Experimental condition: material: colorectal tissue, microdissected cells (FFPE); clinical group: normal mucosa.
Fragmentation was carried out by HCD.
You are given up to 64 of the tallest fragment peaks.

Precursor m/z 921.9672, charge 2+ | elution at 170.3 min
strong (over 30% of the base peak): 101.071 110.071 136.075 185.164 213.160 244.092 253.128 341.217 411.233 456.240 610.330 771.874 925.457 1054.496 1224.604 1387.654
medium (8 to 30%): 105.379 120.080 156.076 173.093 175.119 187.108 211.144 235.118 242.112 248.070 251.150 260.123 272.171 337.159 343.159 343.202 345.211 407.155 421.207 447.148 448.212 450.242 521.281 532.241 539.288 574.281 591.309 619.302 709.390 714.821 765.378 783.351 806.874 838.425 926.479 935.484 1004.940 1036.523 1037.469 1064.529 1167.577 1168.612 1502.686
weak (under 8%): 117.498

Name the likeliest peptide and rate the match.
LVQDYGLESEVAQHLAA
How sure: 0.99

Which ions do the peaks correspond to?
411.233 (y4), 539.288 (y5), 610.330 (y6), 709.390 (y7), 838.425 (y8), 925.457 (y9), 1054.496 (y10), 1167.577 (y11), 1224.604 (y12), 1387.654 (y13), 1502.686 (y14), 213.160 (b2), 341.217 (b3), 456.240 (b4), 619.302 (b5), 1036.523 (y10-H2O), 1037.469 (y10-NH3), 806.874 (y15-H2O²⁺), 185.164 (a2), 591.309 (a5), 244.092 (int QD), 251.150 (int HL), 337.159 (int AQH), 343.159 (int VQD), 407.155 (int QDY), 450.242 (int AQHL), 101.071 (Q immonium), 110.071 (H immonium), 136.075 (Y immonium)

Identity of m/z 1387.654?
The peak at m/z 1387.654 is y13: the last 13 residues (YGLESEVAQHLAA), charge 1+.

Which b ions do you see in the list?
b2, b3, b4 and b5.

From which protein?
Glycerol-3-phosphate dehydrogenase, mitochondrial (GPD2, P43304), residues 483 to 499.